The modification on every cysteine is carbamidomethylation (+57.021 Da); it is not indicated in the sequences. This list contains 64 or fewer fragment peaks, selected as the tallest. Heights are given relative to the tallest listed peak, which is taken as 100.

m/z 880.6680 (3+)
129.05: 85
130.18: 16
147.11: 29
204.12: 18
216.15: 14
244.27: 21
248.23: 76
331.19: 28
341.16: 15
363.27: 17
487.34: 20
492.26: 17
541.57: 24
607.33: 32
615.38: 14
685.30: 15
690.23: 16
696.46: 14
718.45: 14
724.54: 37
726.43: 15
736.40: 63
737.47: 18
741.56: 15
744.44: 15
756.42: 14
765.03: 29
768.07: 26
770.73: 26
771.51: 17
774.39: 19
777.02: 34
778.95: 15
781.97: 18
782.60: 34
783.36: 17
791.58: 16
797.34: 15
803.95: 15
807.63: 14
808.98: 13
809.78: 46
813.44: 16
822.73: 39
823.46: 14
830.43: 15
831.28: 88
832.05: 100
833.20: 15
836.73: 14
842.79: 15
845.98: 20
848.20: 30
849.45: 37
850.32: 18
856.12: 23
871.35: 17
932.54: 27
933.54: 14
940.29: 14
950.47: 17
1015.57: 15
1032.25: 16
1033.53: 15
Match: KSDGVKESSES[+79.9663]T[+79.9663]NT[+79.9663]TIEDEDTK
Confidence in the match: unlikely, 15%
Other candidates: KSDGVKES[+79.9663]SES[+79.9663]TNT[+79.9663]TIEDEDTK (unlikely, 10%); KSDGVKESS[+79.9663]ES[+79.9663]T[+79.9663]NTTIEDEDTK (unlikely, 10%); KSDGVKES[+79.9663]S[+79.9663]ES[+79.9663]TNTTIEDEDTK (unlikely, 10%); something unlisted (possible, 55%)
The site of the modification is ambiguous.
Observed mass: 2638.982 Da
Ions assigned (best match): 147.11 (y1), 216.15 (b2), 244.27 (b5^2), 248.23 (y2), 331.19 (b3), 363.27 (y3), 487.34 (b5), 492.26 (y4), 607.33 (y5), 615.38 (b6), 726.43 (b7-18), 736.40 (y6), 737.47 (y6 13C), 744.44 (b7), 813.44 (b8-18), 845.98 (b14^2), 848.20 (precursor-98^3), 849.45 (y7), 850.32 (y7 13C), 950.47 (y8), 1033.53 (y9-98)

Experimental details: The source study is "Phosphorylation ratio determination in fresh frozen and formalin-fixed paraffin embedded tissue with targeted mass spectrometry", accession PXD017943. Taxonomy: Homo sapiens. Experimental condition: material: fresh frozen brain tissue; clinical group: normal brain. Measurements were performed with Orbitrap Fusion Lumos as the instrument. MS2 resolution: low (0.5 m/z tolerance).